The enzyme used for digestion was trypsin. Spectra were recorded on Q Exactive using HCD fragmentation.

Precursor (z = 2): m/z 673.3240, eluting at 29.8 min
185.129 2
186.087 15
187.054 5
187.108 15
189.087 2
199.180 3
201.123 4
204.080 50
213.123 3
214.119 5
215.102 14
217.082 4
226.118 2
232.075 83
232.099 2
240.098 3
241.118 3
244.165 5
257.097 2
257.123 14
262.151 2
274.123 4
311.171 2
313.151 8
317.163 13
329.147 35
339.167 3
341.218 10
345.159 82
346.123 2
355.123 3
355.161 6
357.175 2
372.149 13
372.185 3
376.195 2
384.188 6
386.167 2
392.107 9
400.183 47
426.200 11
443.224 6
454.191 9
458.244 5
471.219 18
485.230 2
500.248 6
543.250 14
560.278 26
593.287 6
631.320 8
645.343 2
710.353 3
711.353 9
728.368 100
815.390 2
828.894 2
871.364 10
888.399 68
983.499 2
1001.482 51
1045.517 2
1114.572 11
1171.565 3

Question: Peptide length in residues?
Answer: It contains 12 residues.

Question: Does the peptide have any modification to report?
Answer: Yes, specifically carbamidomethylation on C1 and carbamidomethylation on C5.

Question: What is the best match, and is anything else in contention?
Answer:
#1 C(+57.02)AIIC(+57.02)PAPSNSR	99%

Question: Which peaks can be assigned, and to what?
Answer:
internal AI: 185.13
a2: 204.08
b2: 232.08
y2: 262.15
internal IC(+57.02): 274.12
a3: 317.16
b3: 345.16
y3: 376.20
internal PSNS: 386.17
b4: 458.24
y5-NH3: 543.25
y5: 560.28
y6: 631.32
y7-H2O: 710.35
y7: 728.37
y8-NH3: 871.36
y8: 888.40
y9: 1001.48
y10: 1114.57